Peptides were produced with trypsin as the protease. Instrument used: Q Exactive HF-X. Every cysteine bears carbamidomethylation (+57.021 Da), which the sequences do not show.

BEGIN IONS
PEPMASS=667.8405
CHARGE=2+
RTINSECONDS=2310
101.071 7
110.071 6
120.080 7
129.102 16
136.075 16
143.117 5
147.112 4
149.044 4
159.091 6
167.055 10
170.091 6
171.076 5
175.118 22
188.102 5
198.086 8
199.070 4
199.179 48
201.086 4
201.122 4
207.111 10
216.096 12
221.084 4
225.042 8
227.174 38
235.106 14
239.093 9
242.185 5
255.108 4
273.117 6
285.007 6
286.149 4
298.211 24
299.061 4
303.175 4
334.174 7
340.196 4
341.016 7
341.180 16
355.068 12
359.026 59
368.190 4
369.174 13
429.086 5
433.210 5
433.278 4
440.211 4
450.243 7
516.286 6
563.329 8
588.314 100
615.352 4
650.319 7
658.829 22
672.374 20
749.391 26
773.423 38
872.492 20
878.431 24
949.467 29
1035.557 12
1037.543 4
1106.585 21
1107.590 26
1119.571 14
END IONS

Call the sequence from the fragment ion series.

Precursor m/z 667.8405, charge 2+, neutral mass 1333.666 Da.

y ions in order from the C-terminus, measured from water plus a proton (19.018):
y1 175.118: +156.100 = R
y2 303.175: +128.057 = Q
y3 450.243: +147.068 = F
y4 563.329: +113.086 = L/I
y(n) 749.391: +186.062 = possibly W, or A + D, or E + G (order not shown)
y(n) 878.431: +129.040 = E
y(n) 949.467: +71.036 = A
y(n) 1119.571: +170.104 = possibly A + V, or G + L/I (order not shown)
From the last y ion to the intact peptide (MH+): 215.10 = possibly N + T, or Q + S (order not shown)

The b-ion series, read from the N-terminus, with a start of 1.007 (one proton):
b2 216.096: +215.089 = possibly N + T, or Q + S (order not shown)
b3 273.117: +57.021 = G

From b 273.117, y 949.467 and the neutral mass: 113.10 = L/I

Partial sequence: <215.089>GLAE<186.062>LFQR. Each L may be isoleucine.

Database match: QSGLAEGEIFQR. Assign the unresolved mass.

215.089 = QS (calculated 215.091)
186.062 = GE (calculated 186.064)
Peptide mass: 1333.663 Da (calculated).

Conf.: confident
Peak labels:
- 949.467: y8
- 749.391: y6
- 878.431: y7
- 658.829: prec-H2O^2
- 175.118: y1
- 1119.571: y10
- 369.174: b4-NH3
- 216.096: b2
- 563.329: y4
- 198.086: b2-H2O
- 120.080: immonium F
- 450.243: y3
- 101.071: a1
- 273.117: b3
- 188.102: a2
- 440.211: b5-NH3
- 368.190: b4-H2O
- 199.070: b2-NH3
- 286.149: y2-NH3
- 303.175: y2
- 255.108: b3-H2O